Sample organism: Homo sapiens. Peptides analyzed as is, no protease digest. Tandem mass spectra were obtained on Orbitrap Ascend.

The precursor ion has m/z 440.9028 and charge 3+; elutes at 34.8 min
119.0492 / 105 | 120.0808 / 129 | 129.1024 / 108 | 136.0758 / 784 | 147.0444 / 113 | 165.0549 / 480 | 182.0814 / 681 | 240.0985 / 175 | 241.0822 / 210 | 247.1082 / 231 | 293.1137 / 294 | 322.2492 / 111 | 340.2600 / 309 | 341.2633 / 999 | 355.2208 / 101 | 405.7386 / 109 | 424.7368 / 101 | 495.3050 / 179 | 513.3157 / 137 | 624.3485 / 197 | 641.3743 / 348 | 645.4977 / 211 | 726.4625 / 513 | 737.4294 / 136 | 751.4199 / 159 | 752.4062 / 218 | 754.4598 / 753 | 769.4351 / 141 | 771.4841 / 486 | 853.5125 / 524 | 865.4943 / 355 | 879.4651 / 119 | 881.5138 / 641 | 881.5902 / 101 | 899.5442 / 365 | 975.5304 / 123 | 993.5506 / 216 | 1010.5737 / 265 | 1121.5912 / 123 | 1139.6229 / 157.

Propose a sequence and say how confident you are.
{"RKVEQLQQEY": "99%"}

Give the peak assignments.
* 136.0758 = imm. Y
* 754.4598 = b6
* 182.0814 = y1
* 726.4625 = a6
* 865.4943 = b7-NH3
* 641.3743 = b5
* 293.1137 = y2-H2O
* 1010.5737 = b8
* 993.5506 = b8-NH3
* 624.3485 = b5-NH3
* 495.3050 = b4-H2O
* 1139.6229 = b9
* 513.3157 = b4
* 737.4294 = b6-NH3

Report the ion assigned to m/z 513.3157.
It is b4 at m/z 513.3157: the first 4 residues (RKVE), charge 1+.

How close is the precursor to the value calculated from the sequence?
Theoretical m/z 440.9017; mass error +2.4 ppm.

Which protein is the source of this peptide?
E3 ubiquitin/ISG15 ligase TRIM25 (TRIM25, Q14258), residues 236 to 245.

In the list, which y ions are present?
y1.